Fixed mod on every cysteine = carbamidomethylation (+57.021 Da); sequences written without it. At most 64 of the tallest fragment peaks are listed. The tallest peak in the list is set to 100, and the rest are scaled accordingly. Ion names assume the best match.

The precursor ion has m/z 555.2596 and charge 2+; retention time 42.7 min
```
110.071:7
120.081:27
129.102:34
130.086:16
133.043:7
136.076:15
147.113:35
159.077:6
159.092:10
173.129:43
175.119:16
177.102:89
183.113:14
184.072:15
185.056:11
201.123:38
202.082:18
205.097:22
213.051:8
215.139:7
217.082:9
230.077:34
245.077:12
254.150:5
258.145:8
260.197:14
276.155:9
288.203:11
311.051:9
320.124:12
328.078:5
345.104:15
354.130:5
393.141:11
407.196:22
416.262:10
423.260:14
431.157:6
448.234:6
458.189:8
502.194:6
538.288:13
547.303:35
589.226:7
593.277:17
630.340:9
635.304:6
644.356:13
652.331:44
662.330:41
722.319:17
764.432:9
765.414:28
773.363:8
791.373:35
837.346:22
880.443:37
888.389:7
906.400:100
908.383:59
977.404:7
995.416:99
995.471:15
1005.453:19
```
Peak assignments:
- y1 +K, 147.113
- y2 +L, 260.197
- y3 +Y, 423.260
- y4 +D, 538.288
- y5 +N, 652.331
- y6 +I, 765.414
- y7 +D, 880.443
- y8 +D, 995.471
- b2 +ND, 230.077
- b3 +D, 345.104
- b4 +I, 458.189
- y1-H2O, 129.102
- y1-NH3, 130.086
- y5-NH3, 635.304
- b2-NH3, 213.051
- b3-NH3, 328.078
- a2, 202.082
- int(NDY), 393.141
- immonium Y, 136.076
Possible identities:
#1 NDDINDYLK (prob. 0.99)
Theoretical neutral mass: 1108.5037 Da
Precursor error: +0.9 ppm
Explained intensity: 28%
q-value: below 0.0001
Source protein: Glutamate synthase [NADPH] large chain (gltB, A0AA86DZ09)
Protein positions: 405-413
Species: Sulfurospirillum multivorans
Observed mass: 1108.505 Da
Stretches of unproven order: none
Looks chimeric with: ISADEWMEK/2 at m/z 554.75, with b2 201.123, y2 276.155, y3 407.196, y4 593.277, y5 722.319, y6 837.346, y7 908.383, y8 995.416

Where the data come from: The study's record names Sulfurospirillum multivorans and Sulfurospirillum cavolei NBRC 109482. Sample conditions: material: cells; extract: crude extract, short SDS gel cleanup. Digestion protease: trypsin. Precursors were fragmented using HCD; instrument: Orbitrap Fusion.